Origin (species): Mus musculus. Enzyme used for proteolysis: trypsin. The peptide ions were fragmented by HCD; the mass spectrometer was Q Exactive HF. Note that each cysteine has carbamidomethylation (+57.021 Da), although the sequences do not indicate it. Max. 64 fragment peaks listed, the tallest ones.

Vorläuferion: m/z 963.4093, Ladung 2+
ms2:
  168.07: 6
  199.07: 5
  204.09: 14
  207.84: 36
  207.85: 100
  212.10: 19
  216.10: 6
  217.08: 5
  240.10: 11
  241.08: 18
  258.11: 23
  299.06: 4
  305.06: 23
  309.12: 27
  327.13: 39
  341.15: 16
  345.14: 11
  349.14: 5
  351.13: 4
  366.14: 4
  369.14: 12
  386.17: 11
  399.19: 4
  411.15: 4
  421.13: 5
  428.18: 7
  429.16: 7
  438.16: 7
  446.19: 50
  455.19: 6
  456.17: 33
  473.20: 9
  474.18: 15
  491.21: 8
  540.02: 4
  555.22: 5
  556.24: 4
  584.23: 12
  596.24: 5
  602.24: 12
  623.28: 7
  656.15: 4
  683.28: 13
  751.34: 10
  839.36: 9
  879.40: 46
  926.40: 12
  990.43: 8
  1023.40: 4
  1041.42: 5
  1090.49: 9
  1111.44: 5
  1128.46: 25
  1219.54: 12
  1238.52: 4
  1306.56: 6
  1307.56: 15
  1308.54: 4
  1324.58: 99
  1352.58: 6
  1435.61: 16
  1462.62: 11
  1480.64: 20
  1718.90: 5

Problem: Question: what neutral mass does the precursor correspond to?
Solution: A neutral mass of 1924.804 Da follows from (m/z − 1.00728) × 2.

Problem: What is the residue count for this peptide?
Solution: The peptide is 17 residues long.

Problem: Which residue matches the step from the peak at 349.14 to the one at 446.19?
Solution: The gap is 97.05, which matches proline (P), residue mass 97.05.

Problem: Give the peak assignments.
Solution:
b(2)-H2O 199.07
internal-PN 212.10
internal-SQ 216.10
b(2) 217.08
internal-QE-H2O 240.10
internal-QE 258.11
b(3)-H2O 327.13
internal-PNE 341.15
b(3) 345.14
y(3) 349.14
internal-QEQ 386.17
internal-PVSD 399.19
y(4)-H2O 428.18
y(4)-NH3 429.16
y(4) 446.19
y(8)-NH3²⁺ 455.19
b(4)-H2O 456.17
internal-SQEQ 473.20
b(4) 474.18
y(5)-H2O 556.24
b(5)-H2O 584.23
b(5) 602.24
internal-PVSDSH 623.28
y(7) 839.36
y(8) 926.40
y(9) 1041.42
y(10)-NH3 1111.44
y(10) 1128.46
y(12)-H2O 1306.56
y(12)-NH3 1307.56
y(12) 1324.58
b(12) 1352.58
y(13)-NH3 1435.61
b(13)-H2O 1462.62
b(13) 1480.64

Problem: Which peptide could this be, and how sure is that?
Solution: ESQEQPVSDSHQQPNES
Confidence in the match: near certain, 99%
Also possible: n/a

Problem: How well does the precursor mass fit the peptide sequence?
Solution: Since the calculated m/z is 963.4090, the error works out to +0.3 ppm.